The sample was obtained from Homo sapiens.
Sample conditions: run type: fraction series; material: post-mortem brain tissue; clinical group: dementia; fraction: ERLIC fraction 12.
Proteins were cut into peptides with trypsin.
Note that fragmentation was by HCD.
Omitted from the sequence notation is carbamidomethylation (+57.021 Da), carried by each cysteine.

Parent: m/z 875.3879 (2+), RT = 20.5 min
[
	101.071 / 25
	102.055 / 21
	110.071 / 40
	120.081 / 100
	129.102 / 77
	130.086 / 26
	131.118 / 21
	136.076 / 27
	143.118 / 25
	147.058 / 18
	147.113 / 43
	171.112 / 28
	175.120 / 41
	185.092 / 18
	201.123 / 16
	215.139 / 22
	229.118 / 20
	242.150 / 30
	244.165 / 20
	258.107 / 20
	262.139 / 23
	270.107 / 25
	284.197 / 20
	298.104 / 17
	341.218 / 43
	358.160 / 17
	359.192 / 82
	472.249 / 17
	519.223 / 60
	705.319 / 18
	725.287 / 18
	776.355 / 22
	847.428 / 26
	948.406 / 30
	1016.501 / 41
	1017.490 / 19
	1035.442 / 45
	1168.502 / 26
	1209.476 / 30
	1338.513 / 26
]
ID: [+43.0058]-GLIQEMSGDASVCPDK, 0.90
Calculated monoisotopic mass: 1748.7709 Da; Backbone bonds with an ion: 8 of 15; Protein: Semaphorin-4D (SEMA4D, Q92854); Protein positions: 541-556; Taxon: Homo sapiens; Order not shown by the fragments: G1-M6, G8-D9, S11-V12
Peak annotations: 359.192: y3, 129.102: y1-H2O, 519.223: y4, 1035.442: y10, 147.113: y1, 948.406: y9, 130.086: y1-NH3, 101.071: immonium Q, 262.139: y2, 776.355: y7, 102.055: immonium E, 705.319: y6